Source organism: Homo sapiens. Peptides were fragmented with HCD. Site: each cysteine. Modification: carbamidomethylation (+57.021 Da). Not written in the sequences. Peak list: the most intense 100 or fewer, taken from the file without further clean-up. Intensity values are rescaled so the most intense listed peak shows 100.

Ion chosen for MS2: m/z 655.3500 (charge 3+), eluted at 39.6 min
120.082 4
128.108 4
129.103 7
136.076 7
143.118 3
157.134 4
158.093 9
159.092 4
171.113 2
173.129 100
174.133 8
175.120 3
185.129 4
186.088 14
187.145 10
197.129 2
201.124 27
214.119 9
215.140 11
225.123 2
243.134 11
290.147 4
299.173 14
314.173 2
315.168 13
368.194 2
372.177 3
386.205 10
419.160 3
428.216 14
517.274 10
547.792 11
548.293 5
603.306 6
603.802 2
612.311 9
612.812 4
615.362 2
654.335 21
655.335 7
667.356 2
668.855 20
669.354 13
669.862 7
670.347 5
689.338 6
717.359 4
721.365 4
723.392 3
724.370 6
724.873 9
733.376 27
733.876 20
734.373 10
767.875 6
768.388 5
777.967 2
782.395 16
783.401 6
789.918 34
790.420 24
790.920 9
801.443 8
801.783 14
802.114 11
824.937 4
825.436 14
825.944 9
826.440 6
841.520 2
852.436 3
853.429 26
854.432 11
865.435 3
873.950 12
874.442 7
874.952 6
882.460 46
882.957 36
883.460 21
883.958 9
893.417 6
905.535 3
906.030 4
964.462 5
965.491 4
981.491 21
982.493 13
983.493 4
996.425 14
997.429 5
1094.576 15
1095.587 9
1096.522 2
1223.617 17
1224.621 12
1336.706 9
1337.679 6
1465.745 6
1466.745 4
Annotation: 290.147 y2, 517.274 y4, 782.395 y6, 853.429 y7, 981.491 y8, 1094.576 y9, 547.792 y9++, 1223.617 y10, 612.311 y10++, 1336.706 y11, 668.855 y11++, 1465.745 y12, 733.376 y12++, 789.918 y13++, 825.436 y14++, 882.460 y15++, 201.124 b2, 315.168 b3, 386.205 b4, 964.462 y8-NH3, 603.306 y10-H2O++, 873.950 y15-NH3++, 368.194 b4-H2O, 173.129 a2, 157.134 AL-CO internal, 158.093 NA-CO internal, 185.129 AL internal, 186.088 NA internal, 214.119 VN internal, 215.140 LE-CO internal, 225.123 LE-H2O internal, 243.134 LE internal, 299.173 NAL internal, 314.173 ALE internal, 372.177 EIE internal, 428.216 NALE internal, 174.133 a2 iso1, 548.293 y9++ iso1, 603.802 y10-H2O++ iso1, 612.812 y10++ iso1, 669.354 y11++ iso1, 733.876 y12++ iso1, 734.373 y12++ iso2, 783.401 y6 iso1, 790.420 y13++ iso1, 790.920 y13++ iso2, 825.944 y14++ iso1, 826.440 y14++ iso2, 854.432 y7 iso1, 882.957 y15++ iso1, 883.460 y15++ iso2, 883.958 y15++ iso3, 982.493 y8 iso1, 983.493 y8 iso2, 1095.587 y9 iso1, 1224.621 y10 iso1, 1466.745 y12 iso1
Leading candidate: TVNALEIELQAQHNLRD
Estimated confidence: very strong, 99%
PTMs: none; Chemical formula: C83H138N26O29; Precursor mass error: +8.1 ppm; Share of listed intensity explained: 77%; Precursor neutral mass: 1963.028 Da